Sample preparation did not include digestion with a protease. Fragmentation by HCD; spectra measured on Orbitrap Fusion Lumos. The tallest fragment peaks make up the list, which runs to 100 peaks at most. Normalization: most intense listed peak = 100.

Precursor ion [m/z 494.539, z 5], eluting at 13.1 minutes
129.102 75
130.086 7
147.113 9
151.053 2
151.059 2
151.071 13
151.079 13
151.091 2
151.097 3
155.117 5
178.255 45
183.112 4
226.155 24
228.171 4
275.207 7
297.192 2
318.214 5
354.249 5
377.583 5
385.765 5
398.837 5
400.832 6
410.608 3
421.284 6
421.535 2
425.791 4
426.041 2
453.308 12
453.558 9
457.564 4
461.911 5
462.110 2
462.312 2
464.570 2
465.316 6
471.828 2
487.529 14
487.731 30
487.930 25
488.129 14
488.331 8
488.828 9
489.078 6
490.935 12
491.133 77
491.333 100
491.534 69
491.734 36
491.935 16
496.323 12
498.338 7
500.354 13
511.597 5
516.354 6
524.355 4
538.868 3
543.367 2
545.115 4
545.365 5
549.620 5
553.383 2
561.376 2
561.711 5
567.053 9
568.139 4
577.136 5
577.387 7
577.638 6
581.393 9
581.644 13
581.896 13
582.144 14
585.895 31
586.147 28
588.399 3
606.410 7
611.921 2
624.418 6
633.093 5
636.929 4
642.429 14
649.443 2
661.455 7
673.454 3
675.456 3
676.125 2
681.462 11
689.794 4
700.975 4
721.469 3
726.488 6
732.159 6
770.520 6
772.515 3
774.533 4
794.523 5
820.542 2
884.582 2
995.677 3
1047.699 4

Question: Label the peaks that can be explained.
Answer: 147.113 [y1]; 275.207 [y2]; 500.354 [y4]; 642.429 [y6]; 770.520 [y7]; 385.765 [y7(2+)]; 995.677 [y9]; 498.338 [y9(2+)]; 611.921 [y11(2+)]; 661.455 [y12(2+)]; 516.354 [y14(3+)]; 606.410 [y17(3+)]; 681.462 [y19(3+)]; 524.355 [b5]; 794.523 [b8]; 673.454 [b13(2+)]; 567.053 [b16(3+)]; 732.159 [b21(3+)]; 129.102 [y1-H2O]; 130.086 [y1-NH3]; 183.112 [b2-NH3]; 318.214 [b6-NH3(2+)]; 490.935 [precursor-H2O(5+)]; 491.133 [precursor-NH3(5+)]; 297.192 [internal PKA]; 354.249 [internal KPK]; 496.323 [internal PKAAK]; 491.333 [precursor-NH3(5+) 13C]; 491.534 [precursor-NH3(5+) 13C2]; 491.734 [precursor-NH3(5+) 13C3]

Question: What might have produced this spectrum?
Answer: KAVKPKAAKPKVVKPKKAAPKKK, 99%

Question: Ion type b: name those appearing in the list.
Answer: b5, b8, b13, b16 and b21.

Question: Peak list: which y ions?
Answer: y1, y2, y4, y6, y7, y9, y11, y12, y14, y17 and y19.